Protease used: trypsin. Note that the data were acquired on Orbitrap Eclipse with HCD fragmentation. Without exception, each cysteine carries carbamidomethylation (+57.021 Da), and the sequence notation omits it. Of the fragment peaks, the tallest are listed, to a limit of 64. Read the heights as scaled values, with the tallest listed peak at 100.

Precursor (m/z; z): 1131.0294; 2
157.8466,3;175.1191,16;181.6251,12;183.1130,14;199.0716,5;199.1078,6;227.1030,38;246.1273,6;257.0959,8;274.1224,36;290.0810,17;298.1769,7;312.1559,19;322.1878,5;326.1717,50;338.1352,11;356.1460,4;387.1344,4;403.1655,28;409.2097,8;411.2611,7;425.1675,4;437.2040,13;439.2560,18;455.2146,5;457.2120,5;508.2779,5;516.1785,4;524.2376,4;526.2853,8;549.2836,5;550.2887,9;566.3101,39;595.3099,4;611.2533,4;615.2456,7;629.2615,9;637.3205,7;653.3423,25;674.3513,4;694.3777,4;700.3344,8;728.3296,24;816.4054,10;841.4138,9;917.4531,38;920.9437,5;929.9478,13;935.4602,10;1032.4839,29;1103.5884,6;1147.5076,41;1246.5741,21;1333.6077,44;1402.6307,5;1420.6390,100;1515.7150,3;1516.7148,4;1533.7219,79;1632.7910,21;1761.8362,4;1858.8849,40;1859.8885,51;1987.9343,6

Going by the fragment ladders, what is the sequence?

Precursor m/z = 1131.0294, charge = 2+, neutral mass = 2260.044 Da.

y-ion series, C-terminus onward, starting at 19.018 (water plus a proton):
y1 175.1191: +156.1013 = R
y2 322.1878: +147.0687 = F
y4 566.3101: +244.1223 = a mass that would fit F + P, or L/I + M
y5 653.3423: +87.0322 = S
y6 816.4054: +163.0631 = Y
y7 917.4531: +101.0477 = T
y8 1032.4839: +115.0308 = D
y9 1147.5076: +115.0237 = D
y10 1246.5741: +99.0665 = V
y11 1333.6077: +87.0336 = S
y12 1420.6390: +87.0313 = S
y13 1533.7219: +113.0829 = L/I
y14 1632.7910: +99.0691 = V
y15 1761.8362: +129.0452 = E
y16 1858.8849: +97.0487 = P
y17 1987.9343: +129.0494 = E
What is left from the last y ion to MH+: 273.12 = a mass that would fit C(+57.02) + L/I, or S + W

The b series is read from the N-terminus and starts from a proton (1.007):
b2 274.1224: +273.1151 = a mass that would fit C(+57.02) + L/I, or S + W
b3 403.1655: +129.0431 = E
b5 629.2615: +226.0960 = a mass that would fit E + P
b6 728.3296: +99.0681 = V
b7 841.4138: +113.0842 = L/I

So far the sequence reads [273.1151]EPEVLSSVDDTYS[244.1223]FR, with masses in place of the unread parts. L stands for leucine or isoleucine, which have the same mass.

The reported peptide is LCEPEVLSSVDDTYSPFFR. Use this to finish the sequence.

- LC[Carbamidomethyl]: calculated 273.115, observed 273.1151
- PF: calculated 244.121, observed 244.1223
Calculated mass 2260.036 Da; observed 2260.044 Da.

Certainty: firm
Matched peaks:
175.12: y1
199.11: int EP-CO
227.10: int EP
246.13: a2
274.12: b2
290.08: int CE
322.19: y2
326.17: int PEV
338.14: int EPE-H2O
356.15: int EPE
387.13: int CEP
403.17: b3
439.26: int PEVL
455.21: int EPEV
516.18: int CEPE
526.29: int PEVLS
549.28: y4-NH3
566.31: y4
611.25: b5-H2O
629.26: b5
653.34: y5
700.33: a6
728.33: b6
816.41: y6
841.41: b7
917.45: y7
920.94: y16-H2O++
929.95: y16++
1032.48: y8
1147.51: y9
1246.57: y10
1333.61: y11
1402.63: y12-H2O
1420.64: y12
1515.72: y13-H2O
1516.71: y13-H2O isotope
1533.72: y13
1632.79: y14
1761.84: y15
1858.88: y16
1859.89: y16 isotope
1987.93: y17